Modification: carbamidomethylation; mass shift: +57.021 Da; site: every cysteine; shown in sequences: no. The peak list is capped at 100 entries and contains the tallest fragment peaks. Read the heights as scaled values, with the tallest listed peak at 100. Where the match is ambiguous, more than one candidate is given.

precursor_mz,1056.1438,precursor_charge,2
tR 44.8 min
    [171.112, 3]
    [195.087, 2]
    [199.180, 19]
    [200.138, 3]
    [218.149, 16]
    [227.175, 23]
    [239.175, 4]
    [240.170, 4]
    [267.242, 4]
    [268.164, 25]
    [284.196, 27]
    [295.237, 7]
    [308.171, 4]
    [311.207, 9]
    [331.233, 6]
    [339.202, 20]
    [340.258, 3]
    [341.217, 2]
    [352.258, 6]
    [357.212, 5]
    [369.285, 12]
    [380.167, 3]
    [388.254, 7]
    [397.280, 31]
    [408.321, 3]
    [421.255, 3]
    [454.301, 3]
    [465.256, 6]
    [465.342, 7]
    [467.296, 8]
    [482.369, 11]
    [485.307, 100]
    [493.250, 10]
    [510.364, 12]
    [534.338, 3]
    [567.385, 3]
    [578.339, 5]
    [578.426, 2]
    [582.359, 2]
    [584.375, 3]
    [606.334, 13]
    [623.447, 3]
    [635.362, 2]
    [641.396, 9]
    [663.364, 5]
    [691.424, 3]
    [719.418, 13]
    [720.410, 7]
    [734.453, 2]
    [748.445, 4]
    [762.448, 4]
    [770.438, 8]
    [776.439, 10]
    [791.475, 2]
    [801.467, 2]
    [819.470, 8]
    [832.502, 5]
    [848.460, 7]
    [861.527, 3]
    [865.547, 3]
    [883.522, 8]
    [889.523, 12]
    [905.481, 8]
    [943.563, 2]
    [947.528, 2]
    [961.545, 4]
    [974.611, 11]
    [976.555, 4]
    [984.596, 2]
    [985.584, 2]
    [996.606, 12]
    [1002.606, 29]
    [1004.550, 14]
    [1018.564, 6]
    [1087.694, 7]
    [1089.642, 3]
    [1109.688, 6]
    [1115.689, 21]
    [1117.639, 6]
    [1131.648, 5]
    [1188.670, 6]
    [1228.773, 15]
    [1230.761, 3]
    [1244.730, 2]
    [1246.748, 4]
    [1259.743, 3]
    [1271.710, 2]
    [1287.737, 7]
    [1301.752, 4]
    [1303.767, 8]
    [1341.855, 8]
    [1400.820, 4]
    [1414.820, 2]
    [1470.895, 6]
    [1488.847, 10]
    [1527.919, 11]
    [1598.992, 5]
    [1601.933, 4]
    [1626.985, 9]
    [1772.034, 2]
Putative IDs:
#1 LLIGLLGQGHILLEGVPGLAK	confident
Precursor error: -7.0 ppm
Bonds covered: 17 of 20
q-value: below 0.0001
Source protein: ATPase associated with various cellular activities, AAA_3 (Fjoh_0715, A5FM23)
Residues: 45-65
Measured neutral mass: 2110.273 Da
Stretches of unproven order: G7-Q8, A20-K21
Peak labels: 218.149 y_2, 331.233 y_3, 388.254 y_4, 485.307 y_5, 584.375 y_6, 641.396 y_7, 770.438 y_8, 883.522 y_9, 996.606 y_10, 1109.688 y_11, 1246.748 y_12, 1303.767 y_13, 1488.847 y_15, 1601.933 y_16, 801.467 y_16++, 1772.034 y_18, 227.175 b_2, 340.258 b_3, 397.280 b_4, 510.364 b_5, 623.447 b_6, 865.547 b_9, 1002.606 b_10, 1115.689 b_11, 1228.773 b_12, 1341.855 b_13, 1470.895 b_14, 1527.919 b_15, 1626.985 b_16, 200.138 y_2-H2O, 984.596 b_10-H2O, 985.584 b_10-NH3, 199.180 a_2, 369.285 a_4, 482.369 a_5, 974.611 a_10, 1087.694 a_11, 1598.992 a_16, 171.112 IG internal, 195.087 GH internal, 268.164 PGL internal, 284.196 LIG internal, 308.171 GHI internal, 339.202 PGLA internal, 341.217 GLLG internal, 380.167 GQGH internal, 421.255 GHIL internal

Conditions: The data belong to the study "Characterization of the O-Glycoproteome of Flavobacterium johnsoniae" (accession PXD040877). This sample is of Flavobacterium johnsoniae UW101 origin. Recorded for this sample: strain: UW101; material: soluble fraction; extract: SDS-PAGE gel bands, trypsin digest. The peptides come from proteins digested with trypsin. Analysis was carried out on Orbitrap Fusion Lumos.